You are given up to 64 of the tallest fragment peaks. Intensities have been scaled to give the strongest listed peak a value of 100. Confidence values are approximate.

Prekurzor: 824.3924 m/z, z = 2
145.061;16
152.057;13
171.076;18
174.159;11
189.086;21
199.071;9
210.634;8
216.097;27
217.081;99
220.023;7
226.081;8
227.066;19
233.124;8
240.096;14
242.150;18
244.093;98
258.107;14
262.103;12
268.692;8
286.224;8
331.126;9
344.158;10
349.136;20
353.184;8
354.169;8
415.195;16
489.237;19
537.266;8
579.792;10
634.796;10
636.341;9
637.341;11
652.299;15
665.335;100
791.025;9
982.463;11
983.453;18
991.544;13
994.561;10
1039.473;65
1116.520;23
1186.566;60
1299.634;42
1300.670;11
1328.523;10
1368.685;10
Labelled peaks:
- 145.061: b2
- 189.086: internal-SE-CO
- 199.071: internal-SE-H2O
- 216.097: b3
- 217.081: internal-SE
- 244.093: y2-H2O
- 262.103: y2
- 331.126: y3-H2O
- 344.158: b4
- 349.136: y3
- 415.195: b5
- 637.341: a7
- 665.335: b7
- 982.463: b10
- 983.453: y9
- 1186.566: b12
- 1299.634: b13
- 1368.685: b14-H2O
Match: SGAQAIHPGYGFLSEN 99%
Mods: none
Molecular formula: C73H106N20O24
Theoretical neutral mass: 1646.7689 Da
Matched intensity: 61%
Bonds covered: 9 of 15
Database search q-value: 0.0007
Species: Caenorhabditis elegans
Termini: one end was not made by the enzyme
Stretches of unproven order: S1-G2, I6-H7, P8-Y10, G11-F12, E15-N16

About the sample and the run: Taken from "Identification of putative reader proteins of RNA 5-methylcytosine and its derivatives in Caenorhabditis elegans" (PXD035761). Sampled organism(s): Caenorhabditis elegans. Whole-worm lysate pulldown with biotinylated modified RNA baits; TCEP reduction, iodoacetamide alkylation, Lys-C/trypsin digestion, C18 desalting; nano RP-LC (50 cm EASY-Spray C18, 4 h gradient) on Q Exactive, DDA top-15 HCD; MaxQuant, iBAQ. Peptides were generated by digestion with trypsin. Instrument of acquisition: Q Exactive. These are deconvoluted peaks, so an ion of higher charge, the precursor included, can appear at its 1+ m/z.